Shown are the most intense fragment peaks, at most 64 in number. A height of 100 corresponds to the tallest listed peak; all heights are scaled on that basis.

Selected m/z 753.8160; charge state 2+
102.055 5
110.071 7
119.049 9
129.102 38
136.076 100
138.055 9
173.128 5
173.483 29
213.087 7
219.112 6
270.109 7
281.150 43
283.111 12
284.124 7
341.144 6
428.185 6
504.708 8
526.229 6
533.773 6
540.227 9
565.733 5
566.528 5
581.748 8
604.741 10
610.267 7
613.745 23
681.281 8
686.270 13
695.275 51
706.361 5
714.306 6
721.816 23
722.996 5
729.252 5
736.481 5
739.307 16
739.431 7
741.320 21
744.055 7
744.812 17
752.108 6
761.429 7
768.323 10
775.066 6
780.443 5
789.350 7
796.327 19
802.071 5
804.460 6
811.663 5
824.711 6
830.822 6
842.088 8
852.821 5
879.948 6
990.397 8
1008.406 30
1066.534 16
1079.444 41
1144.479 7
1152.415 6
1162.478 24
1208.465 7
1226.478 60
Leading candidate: KTYGGCEGPDAM[Oxidation]YV [confident]
PTMs: oxidation on M12 | Chemical formula: C64H95N15O23S2 | Monoisotopic mass: 1505.6167 Da | Error: +0.5 ppm | Backbone bonds with an ion: 7 of 13 | Protein match: Elongin-C (ELOC, Q15369) | Position in protein: 6-19 | Taxon: Homo sapiens | Precursor neutral mass: 1505.617 Da | Order not shown by the fragments: K1-C6, P9-D10
Peak identities:
| m/z | ion |
|---|---|
| 281.150 | y2+ +YV |
| 428.185 | y3+ +M[Oxidation] |
| 768.323 | y7+ |
| 610.267 | b6+ |
| 739.307 | b7+ +E |
| 796.327 | b8+ +G |
| 1008.406 | b10+ +PD |
| 504.708 | b10++ |
| 1079.444 | b11+ +A |
| 540.227 | b11++ |
| 1226.478 | b12+ +M[Oxidation] |
| 613.745 | b12++ |
| 695.275 | b13++ +Y |
| 990.397 | b10-H2O+ |
| 1162.478 | b12-CH4SO+ |
| 1208.465 | b12-H2O+ |
| 604.741 | b12-H2O++ |
| 686.270 | b13-H2O++ |
| 721.816 | prec-CH4SO++ |
| 744.812 | prec-H2O++ |
| 213.087 | int(PD) |
| 270.109 | int(GPD) |
| 284.124 | int(EGP) |
| 341.144 | int(GPDA) |
| 102.055 | immonium E |
| 136.076 | immonium Y |

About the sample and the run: Material from Homo sapiens was analysed. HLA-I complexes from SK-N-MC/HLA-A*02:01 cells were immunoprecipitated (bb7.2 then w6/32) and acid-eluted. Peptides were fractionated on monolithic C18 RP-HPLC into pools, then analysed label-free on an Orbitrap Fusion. Experimental condition: run type: fraction series; strain: SK-N-MC expressing HLA-A*02:01; material: cells; health: Ewing sarcoma; treatment: interferon gamma; dose: 100 IU/mL; time: 24 h; extract: HLA class I peptides (bb7.2 immunoprecipitation); fraction: 7. Protease digestion: not performed. The instrument was Orbitrap Fusion, and the fragmentation method was HCD.